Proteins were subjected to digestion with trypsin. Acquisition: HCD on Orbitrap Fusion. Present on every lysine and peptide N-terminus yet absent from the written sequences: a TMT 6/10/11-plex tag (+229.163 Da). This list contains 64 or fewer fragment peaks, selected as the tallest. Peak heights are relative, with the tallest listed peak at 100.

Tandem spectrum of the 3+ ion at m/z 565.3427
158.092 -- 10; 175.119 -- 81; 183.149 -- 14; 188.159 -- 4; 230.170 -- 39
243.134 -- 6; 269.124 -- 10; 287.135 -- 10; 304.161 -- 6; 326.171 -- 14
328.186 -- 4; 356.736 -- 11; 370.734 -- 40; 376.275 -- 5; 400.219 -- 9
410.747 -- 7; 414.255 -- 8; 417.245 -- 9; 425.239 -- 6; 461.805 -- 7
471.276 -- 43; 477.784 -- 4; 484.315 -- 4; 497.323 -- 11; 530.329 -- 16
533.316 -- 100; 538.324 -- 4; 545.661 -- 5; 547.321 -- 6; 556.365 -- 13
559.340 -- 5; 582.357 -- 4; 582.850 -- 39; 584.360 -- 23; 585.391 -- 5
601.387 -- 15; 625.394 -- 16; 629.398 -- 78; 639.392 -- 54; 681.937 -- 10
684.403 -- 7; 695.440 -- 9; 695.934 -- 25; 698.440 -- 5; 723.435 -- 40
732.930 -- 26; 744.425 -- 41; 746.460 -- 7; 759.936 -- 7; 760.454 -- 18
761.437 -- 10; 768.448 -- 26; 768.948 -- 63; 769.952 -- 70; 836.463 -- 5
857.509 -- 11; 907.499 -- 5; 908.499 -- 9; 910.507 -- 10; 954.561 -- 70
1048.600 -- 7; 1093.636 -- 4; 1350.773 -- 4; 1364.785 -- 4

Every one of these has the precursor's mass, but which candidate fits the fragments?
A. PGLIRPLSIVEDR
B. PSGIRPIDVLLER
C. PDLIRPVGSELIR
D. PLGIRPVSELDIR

B, namely PSGIRPIDVLLER. Matched b and y ions by option: 4 for A, 19 for B, 5 for C and 4 for D.

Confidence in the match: confident
Assignments:
m/z 175.119: y1
m/z 304.161: y2
m/z 417.245: y3
m/z 530.329: y4
m/z 629.398: y5
m/z 744.425: y6
m/z 857.509: y7
m/z 954.561: y8
m/z 477.784: y8++
m/z 684.403: y12++
m/z 414.255: b2
m/z 471.276: b3
m/z 584.360: b4
m/z 370.734: b5++
m/z 533.316: b8++
m/z 582.850: b9++
m/z 639.392: b10++
m/z 695.934: b11++
m/z 760.454: b12++
m/z 158.092: y1-NH3
m/z 287.135: y2-NH3
m/z 400.219: y3-NH3
m/z 1093.636: y9-NH3
m/z 547.321: y9-NH3++
m/z 1350.773: y12-NH3
m/z 723.435: b5-NH3
m/z 410.747: b6-NH3++
m/z 1048.600: b8-NH3
m/z 556.365: a4
m/z 559.340: precursor-H2O+++
m/z 243.134: int(LE)
m/z 326.171: int(PID)
m/z 328.186: int(IDV)
m/z 425.239: int(PIDV)
m/z 538.324: int(PIDVL)
m/z 230.170: whole tag